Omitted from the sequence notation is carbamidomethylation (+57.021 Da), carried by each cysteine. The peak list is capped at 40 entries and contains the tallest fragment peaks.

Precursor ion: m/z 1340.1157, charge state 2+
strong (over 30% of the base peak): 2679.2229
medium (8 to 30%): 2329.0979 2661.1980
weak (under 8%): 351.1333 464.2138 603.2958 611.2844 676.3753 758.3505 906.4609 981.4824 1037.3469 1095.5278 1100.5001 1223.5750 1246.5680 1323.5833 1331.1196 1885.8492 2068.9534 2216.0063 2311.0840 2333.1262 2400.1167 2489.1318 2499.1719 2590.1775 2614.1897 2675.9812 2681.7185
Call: HTGPGILSM[+15.9949]ANAGPNTNGSQFFICTA, fairly confident, 85%
Elemental formula: C114H175N33O38S2 | Calculated mass: 2678.2217 Da | Error: -1.8 ppm | Matched intensity: 84% | Source protein: Peptidyl-prolyl cis-trans isomerase A (Ppia, P17742) | Position in protein: 92-117 | Measured neutral mass: 2678.217 Da | Termini: one end was not made by the enzyme
Peak annotations: 2679.2229 [precursor], 2329.0979 [b23], 2216.0063 [b22], 676.3753 [b7], 2489.1318 [b24], 758.3505 [y6], 2068.9534 [b21], 611.2844 [y5], 1331.1196 [precursor-H2O(2+)], 464.2138 [y4], 981.4824 [b10], 2590.1775 [b25], 1223.5750 [b13], 1095.5278 [b11], 2311.0840 [b23-H2O], 351.1333 [y3], 603.2958 [b13-H2O(2+)]

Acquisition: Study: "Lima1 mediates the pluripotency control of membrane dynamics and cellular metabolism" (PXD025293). Derived from Mus musculus. Protease: trypsin. The mass spectrometer used for acquisition was timsTOF Pro. Where isotope peaks gave a fragment's charge, it was converted to its singly charged m/z.